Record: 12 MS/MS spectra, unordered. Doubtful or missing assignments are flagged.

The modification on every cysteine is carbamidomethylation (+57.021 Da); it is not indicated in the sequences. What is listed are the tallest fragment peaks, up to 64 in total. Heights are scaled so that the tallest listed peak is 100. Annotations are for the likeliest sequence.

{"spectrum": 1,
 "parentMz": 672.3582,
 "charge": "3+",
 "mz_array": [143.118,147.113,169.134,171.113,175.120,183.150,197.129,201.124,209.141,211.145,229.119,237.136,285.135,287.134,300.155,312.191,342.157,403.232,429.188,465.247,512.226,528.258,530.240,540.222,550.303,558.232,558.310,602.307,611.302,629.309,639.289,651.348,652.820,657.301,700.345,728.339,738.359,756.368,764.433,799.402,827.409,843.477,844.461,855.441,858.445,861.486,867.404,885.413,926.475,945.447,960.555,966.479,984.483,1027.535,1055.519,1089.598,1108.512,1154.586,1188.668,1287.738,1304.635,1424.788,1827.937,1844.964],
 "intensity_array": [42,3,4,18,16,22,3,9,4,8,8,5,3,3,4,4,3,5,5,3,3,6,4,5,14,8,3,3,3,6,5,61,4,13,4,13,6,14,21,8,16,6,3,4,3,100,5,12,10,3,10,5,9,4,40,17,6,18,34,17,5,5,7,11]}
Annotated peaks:
175.120: y1 +R
403.232: y3 +VE
550.303: y4 +F
651.348: y5 +T
764.433: y6 +I
861.486: y7 +P
960.555: y8 +V
1089.598: y9 +E
1188.668: y10 +V
1287.738: y11 +V
1424.788: y12 +H
1844.964: y16
171.113: b2 +AV
300.155: b3 +E
728.339: b7
827.409: b8 +V
926.475: b9 +V
1055.519: b10 +E
528.258: b10++
1154.586: b11 +V
287.134: y2-NH3
843.477: y7-H2O
844.461: y7-NH3
1827.937: y16-NH3
143.118: a2
700.345: a7
169.134: internal VP-CO
183.150: internal PI-CO
197.129: internal VP
201.124: internal VE-CO
209.141: internal HV-CO
211.145: internal PI
229.119: internal VE
237.136: internal HV
285.135: internal FH
312.191: internal PIT
342.157: internal GFH
429.188: internal SGFH
465.247: internal HVVE
Assignment: AVESGFHVVEVPITFVER (prob. 99%)
Chemical formula: C93H143N23O27
Calculated mass: 2014.0524 Da
Intensity explained: 80%
Backbone bonds with an ion: 13 of 17
Protein: Undecaprenyl-phosphate mannosyltransferase (SRIMR7_01155, A0ABY3YS72)
Position in protein: 201-218

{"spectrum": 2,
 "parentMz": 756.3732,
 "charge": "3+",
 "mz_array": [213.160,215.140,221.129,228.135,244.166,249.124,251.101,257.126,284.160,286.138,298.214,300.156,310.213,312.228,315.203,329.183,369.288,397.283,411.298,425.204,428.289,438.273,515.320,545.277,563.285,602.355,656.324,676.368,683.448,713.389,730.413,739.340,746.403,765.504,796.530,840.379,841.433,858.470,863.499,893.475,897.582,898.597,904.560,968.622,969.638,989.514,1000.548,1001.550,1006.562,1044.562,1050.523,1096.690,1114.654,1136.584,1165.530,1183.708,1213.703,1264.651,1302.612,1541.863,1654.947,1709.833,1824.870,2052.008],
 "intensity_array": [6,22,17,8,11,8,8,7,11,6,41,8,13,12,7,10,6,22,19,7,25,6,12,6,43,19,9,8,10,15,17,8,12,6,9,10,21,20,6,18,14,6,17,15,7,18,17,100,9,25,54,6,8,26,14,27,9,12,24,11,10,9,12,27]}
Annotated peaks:
428.289: y4
515.320: y5 +S
602.355: y6 +S
730.413: y7 +Q
858.470: y8 +Q
989.514: y9 +M
1136.584: y10 +F
713.389: y7-NH3
284.160: b3-H2O
Assignment: TTVEGLLDNGMFMQQSSPALK (prob. 90%)
Chemical formula: C97H159N25O33S2
Calculated mass: 2266.0974 Da
Intensity explained: 16%
Backbone bonds with an ion: 7 of 20
Protein: Proteins of 100 residues with WXG (SRIMR7_31020, A0ABY3ZDS8)
Position in protein: 36-56

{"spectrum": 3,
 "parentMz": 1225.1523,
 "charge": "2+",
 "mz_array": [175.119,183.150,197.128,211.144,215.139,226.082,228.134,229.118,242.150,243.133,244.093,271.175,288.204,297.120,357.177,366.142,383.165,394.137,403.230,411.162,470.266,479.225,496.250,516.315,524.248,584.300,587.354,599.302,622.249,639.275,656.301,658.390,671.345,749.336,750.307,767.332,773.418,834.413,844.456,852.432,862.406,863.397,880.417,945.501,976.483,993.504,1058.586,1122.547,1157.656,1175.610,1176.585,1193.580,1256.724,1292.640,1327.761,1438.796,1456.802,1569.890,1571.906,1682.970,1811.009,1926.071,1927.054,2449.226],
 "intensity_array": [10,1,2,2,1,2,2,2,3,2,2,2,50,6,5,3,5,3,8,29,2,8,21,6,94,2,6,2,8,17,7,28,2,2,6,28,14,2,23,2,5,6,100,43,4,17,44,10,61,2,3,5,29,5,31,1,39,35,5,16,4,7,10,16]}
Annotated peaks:
175.119: y1 +R
288.204: y2 +L
403.230: y3 +D
516.315: y4 +L
587.354: y5 +A
658.390: y6 +A
773.418: y7 +D
844.456: y8 +A
945.501: y9 +T
1058.586: y10 +L
1157.656: y11 +V
1256.724: y12 +V
1327.761: y13 +A
1456.802: y14 +E
1569.890: y15 +L
1682.970: y16 +L
1926.071: y18 +DQ
297.120: b3 +(-17.03)-QGQ
411.162: b4 +N
524.248: b5 +I
639.275: b6 +D
767.332: b7 +Q
880.417: b8 +L
993.504: b9 +L
1122.547: b10 +E
1193.580: b11 +A
1292.640: b12 +V
271.175: y2-NH3
1438.796: y14-H2O
394.137: b4-NH3
622.249: b6-NH3
750.307: b7-NH3
862.406: b8-H2O
863.397: b8-NH3
976.483: b9-NH3
496.250: a5
197.128: internal LT-H2O
215.139: internal LT
228.134: internal NI
229.118: internal ID
242.150: internal QL
243.133: internal LE
244.093: internal DQ
357.177: internal IDQ
Assignment: (-17.03)-QGQNIDQLLEAVVLTADAALDLR (prob. 99%)
Chemical formula: C106H177N29O37
Calculated mass: 2448.2860 Da
Intensity explained: 91%
Backbone bonds with an ion: 20 of 22
Protein: Translation initiation factor IF-2 (infB, A0ABY3YYQ4)
Position in protein: 662-684

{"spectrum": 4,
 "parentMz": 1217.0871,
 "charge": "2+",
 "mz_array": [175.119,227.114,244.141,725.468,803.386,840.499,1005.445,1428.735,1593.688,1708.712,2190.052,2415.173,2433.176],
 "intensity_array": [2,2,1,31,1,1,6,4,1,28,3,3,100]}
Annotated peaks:
175.119: y1 +R
725.468: y6
840.499: y7 +D
1428.735: y13
2190.052: y19
244.141: b2 +SR
803.386: b6
1005.445: b8 +SD
1593.688: b14
1708.712: b15 +D
227.114: b2-NH3
2433.176: parent
Assignment: SRPWFESDSETAAEDPLLVQR (prob. 90%)
Chemical formula: C106H161N29O37
Calculated mass: 2432.1608 Da
Intensity explained: 98%
Backbone bonds with an ion: 6 of 20
Protein: Dibenzothiophene monooxygenase (soxC3, A0ABY3ZHL3)
Position in protein: 286-306

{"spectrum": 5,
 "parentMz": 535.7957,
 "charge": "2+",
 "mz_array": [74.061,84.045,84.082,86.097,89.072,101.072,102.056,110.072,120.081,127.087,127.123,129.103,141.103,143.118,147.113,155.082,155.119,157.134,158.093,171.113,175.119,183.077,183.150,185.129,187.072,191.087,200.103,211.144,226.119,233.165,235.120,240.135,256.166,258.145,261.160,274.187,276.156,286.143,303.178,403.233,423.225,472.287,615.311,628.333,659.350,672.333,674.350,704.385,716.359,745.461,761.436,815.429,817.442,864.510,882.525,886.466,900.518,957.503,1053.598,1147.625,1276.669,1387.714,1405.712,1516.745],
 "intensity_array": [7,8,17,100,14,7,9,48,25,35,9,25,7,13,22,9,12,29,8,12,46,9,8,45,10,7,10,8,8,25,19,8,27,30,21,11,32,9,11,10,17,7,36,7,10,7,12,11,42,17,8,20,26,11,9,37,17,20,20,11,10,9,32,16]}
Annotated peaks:
175.119: y1 +R
274.187: y2 +V
403.233: y3 +E
615.311: y5 +PD
716.359: y6 +T
815.429: y7 +V
886.466: y8 +A
957.503: y9 +A
185.129: b2 +IA
256.166: b3 +A
158.093: y1-NH3
157.134: a2
74.061: immonium T
84.045: immonium E-H2O
86.097: immonium L/I
102.056: immonium E
Assignment: IAAVTPDEVR (prob. 99%)
Chemical formula: C46H79N13O16
Calculated mass: 1069.5768 Da
Intensity explained: 39%
Backbone bonds with an ion: 8 of 9
Protein: Protease 3 (ptrA2, A0ABY3YWZ9)
Position in protein: 418-427

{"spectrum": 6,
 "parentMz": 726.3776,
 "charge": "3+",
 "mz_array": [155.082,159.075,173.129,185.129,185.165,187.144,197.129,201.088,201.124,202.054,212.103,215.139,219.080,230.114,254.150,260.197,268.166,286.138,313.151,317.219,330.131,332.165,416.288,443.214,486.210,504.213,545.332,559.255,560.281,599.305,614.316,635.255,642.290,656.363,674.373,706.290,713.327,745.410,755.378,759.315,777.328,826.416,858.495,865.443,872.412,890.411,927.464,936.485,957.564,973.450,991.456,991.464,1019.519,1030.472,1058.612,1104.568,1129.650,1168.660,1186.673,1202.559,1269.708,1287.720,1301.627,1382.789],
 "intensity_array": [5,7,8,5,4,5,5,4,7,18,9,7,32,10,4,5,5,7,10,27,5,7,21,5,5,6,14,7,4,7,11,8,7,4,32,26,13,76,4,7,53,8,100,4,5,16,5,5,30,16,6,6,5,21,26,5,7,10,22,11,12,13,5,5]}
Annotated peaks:
260.197: y2 +LK
317.219: y3 +G
416.288: y4 +V
545.332: y5 +E
674.373: y6 +E
745.410: y7 +A
858.495: y8 +I
957.564: y9 +V
1058.612: y10 +T
1129.650: y11 +A
1186.673: y12 +G
1287.720: y13 +T
219.080: b2 +AM(+15.99)
332.165: b3 +L
504.213: b5 +GD
635.255: b6 +M
706.290: b7 +A
777.328: b8 +A
890.411: b9 +L
991.456: b10 +T
656.363: y6-H2O
1168.660: y12-H2O
1269.708: y13-H2O
1382.789: y14-H2O
155.082: b2-CH4SO
268.166: b3-CH4SO
642.290: b7-CH4SO
713.327: b8-CH4SO
759.315: b8-H2O
826.416: b9-CH4SO
927.464: b10-CH4SO
973.450: b10-H2O
1030.472: b11-H2O
1202.559: b13-H2O
1301.627: b14-H2O
159.075: internal TG
173.129: internal TV-CO
185.129: internal AL
187.144: internal LT-CO
197.129: internal LT-H2O
201.088: internal AE
201.124: internal TV
212.103: internal TGA-H2O
215.139: internal LT
230.114: internal TGA
286.138: internal LGD
330.131: internal AEE
443.214: internal IAEE
Assignment: AM(+15.99)LGDMAALTGATVIAEEVGLK (prob. 99%)
Chemical formula: C93H161N23O32S2
Calculated mass: 2176.1119 Da
Intensity explained: 88%
Backbone bonds with an ion: 18 of 21
Protein: Chaperonin GroEL (groL2, A0ABY3Z609)
Position in protein: 287-308

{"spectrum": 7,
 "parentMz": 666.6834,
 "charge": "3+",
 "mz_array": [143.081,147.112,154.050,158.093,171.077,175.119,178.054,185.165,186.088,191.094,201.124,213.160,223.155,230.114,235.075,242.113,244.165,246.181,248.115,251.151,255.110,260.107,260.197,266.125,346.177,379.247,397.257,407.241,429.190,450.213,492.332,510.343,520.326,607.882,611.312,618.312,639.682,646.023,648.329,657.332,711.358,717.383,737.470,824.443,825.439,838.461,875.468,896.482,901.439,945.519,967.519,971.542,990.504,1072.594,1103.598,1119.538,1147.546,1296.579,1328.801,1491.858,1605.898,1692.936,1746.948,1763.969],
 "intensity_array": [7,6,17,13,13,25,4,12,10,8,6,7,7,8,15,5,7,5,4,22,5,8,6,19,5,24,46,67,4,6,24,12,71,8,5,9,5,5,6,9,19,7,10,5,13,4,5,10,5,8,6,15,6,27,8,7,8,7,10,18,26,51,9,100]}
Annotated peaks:
175.119: y1 +R
737.470: y7
607.882: y11++
1328.801: y12 +N
1491.858: y13 +Y
1605.898: y14 +N
1692.936: y15 +S
1763.969: y16 +A
235.075: b2 +SM(+15.99)
158.093: y1-NH3
838.461: y15-NH3++
1746.948: y16-NH3
171.077: b2-CH4SO
242.113: b3-CH4SO
Assignment: SM(+15.99)ASNYNHALRPPVVAVR (prob. 90%)
Chemical formula: C86H140N28O25S
Calculated mass: 1997.0265 Da
Intensity explained: 33%
Backbone bonds with an ion: 8 of 17
Protein: Diaminopimelate decarboxylase (lysA1, A0ABY3Z065)
Position in protein: 424-441

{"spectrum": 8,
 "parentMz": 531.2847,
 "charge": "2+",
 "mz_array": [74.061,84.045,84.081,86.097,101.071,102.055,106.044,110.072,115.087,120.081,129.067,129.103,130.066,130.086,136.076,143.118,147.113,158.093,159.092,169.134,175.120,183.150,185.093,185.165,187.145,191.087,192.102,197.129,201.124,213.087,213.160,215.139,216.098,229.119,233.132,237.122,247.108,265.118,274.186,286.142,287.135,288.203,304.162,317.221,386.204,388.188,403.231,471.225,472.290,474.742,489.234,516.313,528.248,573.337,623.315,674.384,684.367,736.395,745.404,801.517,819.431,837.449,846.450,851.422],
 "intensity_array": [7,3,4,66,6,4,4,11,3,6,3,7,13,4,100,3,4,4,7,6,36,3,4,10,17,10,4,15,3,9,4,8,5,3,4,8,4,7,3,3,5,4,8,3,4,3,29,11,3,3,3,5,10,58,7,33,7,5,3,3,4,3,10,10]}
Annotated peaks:
175.120: y1 +R
304.162: y2 +E
403.231: y3 +V
516.313: y4 +I
573.337: y5 +G
674.384: y6 +T
837.449: y7 +Y
388.188: b3 +(-17.03)-QIY
489.234: b4 +T
158.093: y1-NH3
287.135: y2-NH3
386.204: y3-NH3
819.431: y7-H2O
471.225: b4-H2O
528.248: b5-H2O
84.045: a1
197.129: a2
185.165: internal IV-CO
201.124: internal VE-CO
213.160: internal IV
229.119: internal VE
237.122: internal YT-CO
247.108: internal YT-H2O
265.118: internal YT
74.061: immonium T
86.097: immonium L/I
101.071: immonium Q
102.055: immonium E
136.076: immonium Y
Assignment: (-17.03)-QIYTGIVER (prob. 99%)
Chemical formula: C48H76N12O15
Calculated mass: 1060.5553 Da
Intensity explained: 69%
Backbone bonds with an ion: 7 of 8
Protein: Citrate synthase (gltA2, A0ABY3Z882)
Position in protein: 417-425

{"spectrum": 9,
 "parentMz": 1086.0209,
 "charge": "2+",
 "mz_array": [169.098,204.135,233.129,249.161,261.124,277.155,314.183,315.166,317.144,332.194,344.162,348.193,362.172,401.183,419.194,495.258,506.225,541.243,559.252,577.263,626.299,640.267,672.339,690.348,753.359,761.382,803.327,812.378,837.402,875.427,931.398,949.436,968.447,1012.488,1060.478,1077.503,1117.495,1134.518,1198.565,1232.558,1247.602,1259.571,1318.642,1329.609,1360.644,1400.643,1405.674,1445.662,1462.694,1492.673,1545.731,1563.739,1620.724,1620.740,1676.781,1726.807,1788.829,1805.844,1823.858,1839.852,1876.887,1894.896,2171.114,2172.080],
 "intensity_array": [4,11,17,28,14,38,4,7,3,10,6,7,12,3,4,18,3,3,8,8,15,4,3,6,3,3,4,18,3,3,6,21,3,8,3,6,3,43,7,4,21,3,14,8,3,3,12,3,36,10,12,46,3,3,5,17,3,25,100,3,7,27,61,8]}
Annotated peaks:
204.135: y2 +GK
332.194: y3 +Q
495.258: y4 +Y
626.299: y5 +M
812.378: y6 +W
949.436: y7 +H
1077.503: y8 +Q
1134.518: y9 +G
1247.602: y10 +I
1318.642: y11 +A
1405.674: y12 +S
1462.694: y13 +G
1563.739: y14 +T
1726.807: y15 +Y
1823.858: y16 +P
1894.896: y17 +A
277.155: b2 +YL
348.193: b3 +A
1676.781: b15
1839.852: b16 +Y
314.183: y3-H2O
315.166: y3-NH3
1060.478: y8-NH3
1117.495: y9-NH3
559.252: y9-NH3++
1445.662: y13-NH3
1805.844: y16-H2O
1876.887: y17-H2O
249.161: a2
169.098: internal AP
233.129: internal PY-CO
261.124: internal PY
317.144: internal TGSA
344.162: internal PYT-H2O
362.172: internal PYT
419.194: internal PYTG
506.225: internal PYTGS
577.263: internal PYTGSA
Assignment: YLAPYTGSAIGQHWMYQGK (prob. 99%)
Chemical formula: C101H143N25O27S
Calculated mass: 2170.0306 Da
Intensity explained: 78%
Backbone bonds with an ion: 16 of 18
Protein: ATP synthase subunit alpha (atpA, A0ABY3Z0A8)
Position in protein: 248-266

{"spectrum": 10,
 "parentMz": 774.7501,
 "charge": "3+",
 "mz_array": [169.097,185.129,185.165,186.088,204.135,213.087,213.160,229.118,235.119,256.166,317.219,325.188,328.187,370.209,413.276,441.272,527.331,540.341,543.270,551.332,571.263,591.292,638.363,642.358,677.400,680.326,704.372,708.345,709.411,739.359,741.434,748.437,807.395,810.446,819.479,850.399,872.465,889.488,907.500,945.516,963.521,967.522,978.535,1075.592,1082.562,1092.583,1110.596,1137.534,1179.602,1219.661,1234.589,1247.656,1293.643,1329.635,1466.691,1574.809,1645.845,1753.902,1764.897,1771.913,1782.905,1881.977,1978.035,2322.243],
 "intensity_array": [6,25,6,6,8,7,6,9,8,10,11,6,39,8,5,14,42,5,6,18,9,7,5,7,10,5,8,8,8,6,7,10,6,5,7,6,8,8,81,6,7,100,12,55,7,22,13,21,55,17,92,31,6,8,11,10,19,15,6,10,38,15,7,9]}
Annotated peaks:
204.135: y2 +GK
317.219: y3 +I
551.332: y5 +PH
638.363: y6 +S
810.446: y8 +TA
907.500: y9 +P
978.535: y10 +A
1075.592: y11 +P
1574.809: y16
1645.845: y17 +A
1782.905: y18 +H
1881.977: y19 +V
229.118: b2 +LD
328.187: b3 +V
441.272: b4 +L
540.341: b5 +V
677.400: b6 +H
748.437: b7 +A
819.479: b8 +A
963.521: b10 +GS
1110.596: b11 +F
1247.656: b12 +H
1771.913: b18
889.488: y9-H2O
1764.897: y18-H2O
1978.035: y20-NH3
945.516: b10-H2O
1092.583: b11-H2O
1753.902: b18-H2O
413.276: a4
1219.661: a12
2322.243: parent
169.097: internal PA
185.165: internal VL-CO
213.160: internal VL
235.119: internal HP
591.292: internal PTASPH
Assignment: LDVLVHAAGSFHPAPTASPHIGK (prob. 99%)
Chemical formula: C106H164N30O29
Calculated mass: 2321.2280 Da
Intensity explained: 53%
Backbone bonds with an ion: 17 of 22
Protein: Enoyl-[acyl-carrier-protein] reductase (NADPH) FabL (fabL1, A0ABY3YTR7)
Position in protein: 91-113

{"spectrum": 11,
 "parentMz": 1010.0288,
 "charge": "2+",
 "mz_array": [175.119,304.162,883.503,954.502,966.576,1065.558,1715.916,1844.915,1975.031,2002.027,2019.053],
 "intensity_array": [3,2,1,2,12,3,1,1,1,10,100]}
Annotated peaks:
175.119: y1 +R
304.162: y2 +E
1065.558: y9
954.502: b10
2019.053: parent
Assignment: RLALSGPSGDLTYAALEER (prob. 60%); else another sequence or form (prob. 40%)

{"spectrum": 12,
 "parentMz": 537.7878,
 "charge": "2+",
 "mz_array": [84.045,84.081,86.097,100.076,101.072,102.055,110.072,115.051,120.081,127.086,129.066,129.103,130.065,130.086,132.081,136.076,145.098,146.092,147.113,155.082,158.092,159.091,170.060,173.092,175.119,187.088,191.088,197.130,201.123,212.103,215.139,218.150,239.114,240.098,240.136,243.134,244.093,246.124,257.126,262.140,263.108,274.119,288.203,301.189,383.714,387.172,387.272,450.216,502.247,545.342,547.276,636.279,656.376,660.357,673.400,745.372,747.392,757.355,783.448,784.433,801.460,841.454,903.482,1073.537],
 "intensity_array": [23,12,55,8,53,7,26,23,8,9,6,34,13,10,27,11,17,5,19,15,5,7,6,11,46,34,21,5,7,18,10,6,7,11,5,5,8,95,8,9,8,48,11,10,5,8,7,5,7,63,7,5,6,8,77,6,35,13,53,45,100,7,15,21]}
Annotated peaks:
175.119: y1 +R
288.203: y2 +I
387.272: y3 +V
545.342: y5 +GT
673.400: y6 +Q
801.460: y7 +Q
274.119: b2 +SW
158.092: y1-NH3
656.376: y6-NH3
783.448: y7-H2O
784.433: y7-NH3
246.124: a2
201.123: internal TV
257.126: internal QQ
84.045: immonium Q-NH3
86.097: immonium L/I
101.072: immonium Q
159.091: immonium W
Assignment: SWQQGTVIR (prob. 99%)
Chemical formula: C47H75N15O14
Calculated mass: 1073.5618 Da
Intensity explained: 56%
Backbone bonds with an ion: 6 of 8
Protein: 6-phosphogluconate dehydrogenase, decarboxylating (gnd, A0ABY3Z2N1)
Position in protein: 200-208

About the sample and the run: The sample was taken from Streptomyces rimosus subsp. rimosus. The sample was digested using trypsin. Instrument of acquisition: Q Exactive HF. Multiply charged fragments may be listed at their singly charged m/z, since the data were charge-deconvoluted.